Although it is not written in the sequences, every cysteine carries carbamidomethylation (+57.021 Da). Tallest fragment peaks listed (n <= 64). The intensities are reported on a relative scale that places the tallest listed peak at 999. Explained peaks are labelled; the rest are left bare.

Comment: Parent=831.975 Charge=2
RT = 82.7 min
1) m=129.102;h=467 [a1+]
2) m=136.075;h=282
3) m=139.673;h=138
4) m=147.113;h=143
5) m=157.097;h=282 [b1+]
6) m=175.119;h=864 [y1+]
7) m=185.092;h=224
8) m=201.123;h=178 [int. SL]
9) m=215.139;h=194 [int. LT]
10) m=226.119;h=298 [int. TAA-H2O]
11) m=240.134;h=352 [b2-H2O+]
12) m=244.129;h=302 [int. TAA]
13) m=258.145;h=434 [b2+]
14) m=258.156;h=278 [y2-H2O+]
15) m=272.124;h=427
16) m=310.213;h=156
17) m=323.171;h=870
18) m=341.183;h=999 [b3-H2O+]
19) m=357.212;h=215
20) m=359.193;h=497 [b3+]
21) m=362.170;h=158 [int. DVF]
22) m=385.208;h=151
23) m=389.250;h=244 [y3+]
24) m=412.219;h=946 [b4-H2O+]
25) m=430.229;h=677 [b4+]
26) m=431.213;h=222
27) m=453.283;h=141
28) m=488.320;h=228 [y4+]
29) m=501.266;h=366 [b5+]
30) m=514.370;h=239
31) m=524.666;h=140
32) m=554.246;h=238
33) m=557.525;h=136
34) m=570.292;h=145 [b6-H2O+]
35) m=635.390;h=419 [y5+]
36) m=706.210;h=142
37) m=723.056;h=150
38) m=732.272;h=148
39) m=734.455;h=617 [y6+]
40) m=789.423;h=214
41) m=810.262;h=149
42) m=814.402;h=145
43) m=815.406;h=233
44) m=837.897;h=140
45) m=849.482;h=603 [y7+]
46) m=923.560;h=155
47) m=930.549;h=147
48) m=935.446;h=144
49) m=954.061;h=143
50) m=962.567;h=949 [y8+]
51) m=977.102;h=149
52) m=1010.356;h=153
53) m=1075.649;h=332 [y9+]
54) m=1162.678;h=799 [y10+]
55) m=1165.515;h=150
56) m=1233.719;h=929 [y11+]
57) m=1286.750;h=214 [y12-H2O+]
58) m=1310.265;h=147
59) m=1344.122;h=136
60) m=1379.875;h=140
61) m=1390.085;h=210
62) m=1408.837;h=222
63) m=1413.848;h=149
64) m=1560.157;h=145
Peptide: (carb)-LTTAASLLDVFVLTR (0.99)
Modified residues: carbamylation on the N-terminus | Elemental formula: C75H127N19O23 | Monoisotopic mass: 1661.9352 Da | Explained intensity: 64% | Cleavages seen: 13 of 14 | Residues the ladder does not order: L13-T14

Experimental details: Organism(s): Homo sapiens. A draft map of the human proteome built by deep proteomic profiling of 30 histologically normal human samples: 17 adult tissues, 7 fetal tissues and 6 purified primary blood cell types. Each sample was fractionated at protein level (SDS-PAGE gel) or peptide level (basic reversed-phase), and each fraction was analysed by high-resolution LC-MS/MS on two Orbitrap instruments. Conditions of this sample: clinical group: histologically normal; time: adult; material: CD4+ T cells; extract: basic reversed-phase peptide fractionation; method: basic reversed-phase fractionation, LTQ Orbitrap Elite; fraction: 05. Protein digestion was performed with trypsin. Fragmentation type: HCD.